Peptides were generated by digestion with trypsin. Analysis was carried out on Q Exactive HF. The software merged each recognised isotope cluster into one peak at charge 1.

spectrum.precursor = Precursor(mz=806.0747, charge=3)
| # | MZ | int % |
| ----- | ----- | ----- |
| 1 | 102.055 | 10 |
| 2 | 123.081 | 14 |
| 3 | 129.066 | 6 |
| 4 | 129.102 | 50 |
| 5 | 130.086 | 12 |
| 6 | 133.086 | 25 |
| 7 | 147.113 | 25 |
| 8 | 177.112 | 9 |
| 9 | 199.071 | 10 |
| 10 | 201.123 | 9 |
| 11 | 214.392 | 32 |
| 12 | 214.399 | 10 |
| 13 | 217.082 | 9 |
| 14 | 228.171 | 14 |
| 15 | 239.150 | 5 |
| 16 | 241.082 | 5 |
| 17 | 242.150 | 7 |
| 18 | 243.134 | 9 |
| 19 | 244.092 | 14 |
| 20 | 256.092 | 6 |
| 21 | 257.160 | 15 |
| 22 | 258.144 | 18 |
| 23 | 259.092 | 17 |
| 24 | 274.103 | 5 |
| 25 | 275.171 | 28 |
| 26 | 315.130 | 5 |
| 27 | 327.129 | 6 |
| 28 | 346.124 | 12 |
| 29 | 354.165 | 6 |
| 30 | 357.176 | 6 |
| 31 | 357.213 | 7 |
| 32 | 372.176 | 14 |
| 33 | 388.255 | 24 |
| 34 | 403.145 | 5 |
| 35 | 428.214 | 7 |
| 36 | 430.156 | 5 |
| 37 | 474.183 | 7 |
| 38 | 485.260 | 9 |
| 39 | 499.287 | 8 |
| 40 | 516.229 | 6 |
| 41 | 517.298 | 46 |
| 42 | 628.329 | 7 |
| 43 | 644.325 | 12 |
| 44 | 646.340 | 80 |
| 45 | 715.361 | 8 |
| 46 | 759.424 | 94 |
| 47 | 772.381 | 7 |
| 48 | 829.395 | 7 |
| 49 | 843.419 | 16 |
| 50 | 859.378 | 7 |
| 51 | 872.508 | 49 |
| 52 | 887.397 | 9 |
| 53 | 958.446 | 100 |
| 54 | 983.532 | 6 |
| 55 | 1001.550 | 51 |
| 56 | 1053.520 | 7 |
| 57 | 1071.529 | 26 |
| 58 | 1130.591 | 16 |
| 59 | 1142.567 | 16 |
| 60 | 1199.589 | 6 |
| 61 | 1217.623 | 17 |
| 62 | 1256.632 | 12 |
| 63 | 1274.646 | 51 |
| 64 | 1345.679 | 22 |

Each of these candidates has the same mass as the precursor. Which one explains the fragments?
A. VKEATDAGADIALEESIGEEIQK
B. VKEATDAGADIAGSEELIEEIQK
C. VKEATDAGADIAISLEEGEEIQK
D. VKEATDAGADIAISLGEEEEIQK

VKEATDAGADIAGSEELIEEIQK, choice B.

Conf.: 99%
Peak labels:
* 958.446 = b10
* 759.424 = y6
* 646.340 = y5
* 1001.550 = y8
* 1274.646 = y11
* 129.102 = y1-H2O
* 872.508 = y7
* 517.298 = y4
* 275.171 = y2
* 1071.529 = b11
* 147.113 = y1
* 388.255 = y3
* 1345.679 = y12
* 258.144 = y2-NH3
* 1217.623 = y10
* 259.092 = int(EE)
* 843.419 = b9
* 1142.567 = b12
* 1130.591 = y9
* 257.160 = y2-H2O
* 228.171 = b2
* 372.176 = int(EEL)
* 244.092 = int(DAG)
* 130.086 = y1-NH3
* 346.124 = int(SEE)
* 1256.632 = y11-H2O
* 644.325 = b6
* 199.071 = int(TD-H2O)
* 102.055 = immonium E
* 217.082 = int(TD)
* 485.260 = int(EELI)
* 243.134 = int(EL)
* 715.361 = b7
* 499.287 = y4-H2O
* 1053.520 = b11-H2O
* 242.150 = int(IQ)
* 772.381 = b8
* 829.395 = b17 2+
* 357.213 = b3
* 628.329 = y5-H2O
* 1199.589 = b13
* 357.176 = int(GADI)
* 256.092 = int(GSE-H2O)
* 129.066 = int(AG)
* 983.532 = y8-H2O
* 354.165 = int(EEL-H2O)
* 274.103 = int(GSE)
* 315.130 = int(DAGA)
* 241.082 = int(EE-H2O)
* 403.145 = int(GSEE)